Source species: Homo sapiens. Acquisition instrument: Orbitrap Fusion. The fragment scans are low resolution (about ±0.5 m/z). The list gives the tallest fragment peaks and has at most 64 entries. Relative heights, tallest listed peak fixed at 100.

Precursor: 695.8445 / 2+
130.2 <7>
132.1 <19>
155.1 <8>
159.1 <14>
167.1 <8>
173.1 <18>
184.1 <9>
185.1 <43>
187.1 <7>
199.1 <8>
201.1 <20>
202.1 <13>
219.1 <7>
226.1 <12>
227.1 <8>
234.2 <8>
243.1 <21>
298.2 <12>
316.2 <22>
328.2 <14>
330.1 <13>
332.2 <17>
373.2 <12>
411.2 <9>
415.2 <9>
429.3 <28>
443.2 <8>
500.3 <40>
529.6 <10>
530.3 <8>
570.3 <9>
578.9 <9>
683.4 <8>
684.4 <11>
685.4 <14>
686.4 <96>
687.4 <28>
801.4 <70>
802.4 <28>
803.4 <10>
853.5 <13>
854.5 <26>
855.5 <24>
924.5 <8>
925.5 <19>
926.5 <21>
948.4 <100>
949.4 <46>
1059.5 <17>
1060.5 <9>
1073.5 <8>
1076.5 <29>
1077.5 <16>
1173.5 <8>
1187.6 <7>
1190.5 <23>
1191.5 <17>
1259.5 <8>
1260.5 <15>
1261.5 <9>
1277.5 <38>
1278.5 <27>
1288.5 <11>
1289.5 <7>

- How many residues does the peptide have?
  Peptide length = 11 residues.

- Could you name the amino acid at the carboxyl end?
  Arginine, symbol R.

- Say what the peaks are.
  Imm-W at 159.1; y1-18 at 167.1; a2 at 173.1; y1 at 185.1; b2 at 201.1; b3-17 or y2-18 at 298.2; y2 at 316.2; y3-18 at 411.2; a4 at 415.2; y3 at 429.3; b4 at 443.2; y4 at 500.3; y5 at 686.4; y5 M+1 at 687.4; y6 at 801.4; y6 M+1 at 802.4; y7 at 948.4; y7 M+1 at 949.4; y8-17 at 1059.5; y8-17 M+1 at 1060.5; y8 at 1076.5; y8 M+1 at 1077.5; y9-17 at 1173.5; y9 at 1190.5; y9 M+1 at 1191.5; y10 at 1277.5; y10 M+1 at 1278.5

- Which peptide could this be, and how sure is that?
  ISNQFDWALMR[+10.0083]
ID confidence: 0.99

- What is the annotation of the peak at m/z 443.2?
  Peak at m/z 443.2, assigned b4: the first 4 residues (ISNQ), charge 1+.